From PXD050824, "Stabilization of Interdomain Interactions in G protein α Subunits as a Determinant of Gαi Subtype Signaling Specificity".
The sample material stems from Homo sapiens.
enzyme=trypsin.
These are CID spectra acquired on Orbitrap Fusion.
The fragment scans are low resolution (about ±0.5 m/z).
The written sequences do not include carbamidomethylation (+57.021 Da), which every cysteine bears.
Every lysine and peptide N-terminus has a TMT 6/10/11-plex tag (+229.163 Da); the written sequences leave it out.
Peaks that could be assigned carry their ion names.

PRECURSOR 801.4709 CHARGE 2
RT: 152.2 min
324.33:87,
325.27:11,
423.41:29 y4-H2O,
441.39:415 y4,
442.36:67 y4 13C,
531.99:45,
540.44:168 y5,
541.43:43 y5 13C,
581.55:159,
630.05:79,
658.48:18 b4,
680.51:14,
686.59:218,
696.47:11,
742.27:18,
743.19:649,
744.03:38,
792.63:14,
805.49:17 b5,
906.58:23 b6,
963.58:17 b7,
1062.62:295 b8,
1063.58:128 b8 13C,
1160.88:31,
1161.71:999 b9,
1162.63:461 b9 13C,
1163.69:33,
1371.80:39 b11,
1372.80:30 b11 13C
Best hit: GEELFTGVVPILV (0.99)
Formula: C73[13C]4H125N14[15N]O21
Mass error: -0.4 ppm
Intensity explained: 66%
Bond coverage: 7 of 12
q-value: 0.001
Organism: Aequorea victoria
Measured neutral mass: 1600.927 Da
Cleavage: one end was not made by the enzyme
Order taken from the database: G1-L4, P10-I11, L12-V13